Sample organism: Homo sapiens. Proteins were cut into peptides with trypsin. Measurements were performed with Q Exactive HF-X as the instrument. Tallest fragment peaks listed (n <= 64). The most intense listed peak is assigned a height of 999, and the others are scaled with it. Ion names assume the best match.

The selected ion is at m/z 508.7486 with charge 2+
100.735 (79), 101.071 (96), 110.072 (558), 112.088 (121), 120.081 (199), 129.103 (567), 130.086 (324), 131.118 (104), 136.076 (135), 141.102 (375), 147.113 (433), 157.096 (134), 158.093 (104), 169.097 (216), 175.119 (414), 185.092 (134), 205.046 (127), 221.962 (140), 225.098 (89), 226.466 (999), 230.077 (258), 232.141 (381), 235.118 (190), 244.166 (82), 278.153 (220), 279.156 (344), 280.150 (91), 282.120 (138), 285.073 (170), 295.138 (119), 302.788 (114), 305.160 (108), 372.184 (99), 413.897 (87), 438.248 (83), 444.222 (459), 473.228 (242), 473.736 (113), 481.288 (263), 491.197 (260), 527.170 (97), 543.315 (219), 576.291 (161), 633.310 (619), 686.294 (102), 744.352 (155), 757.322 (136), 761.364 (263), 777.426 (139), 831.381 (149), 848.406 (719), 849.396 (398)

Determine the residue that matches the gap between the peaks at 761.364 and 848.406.
The gap is 87.042, which matches serine (S), residue mass 87.032.

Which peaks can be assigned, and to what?
ion	m/z
imm Q	101.071
imm R-NH3	112.088
a2	141.102
y1-NH3	158.093
b2	169.097
y1	175.119
y2	232.141
y7-H2O^2+	372.184
y9^2+	473.228
y5	576.291
y6	633.310
y7-NH3	744.352
y7	761.364
y8-NH3	831.381
y8	848.406

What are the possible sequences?
1. APSQGGTWGR (99%)

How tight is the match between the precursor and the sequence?
The calculated m/z equals 508.7490; accordingly, the error equals -0.9 ppm.

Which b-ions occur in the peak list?
b2.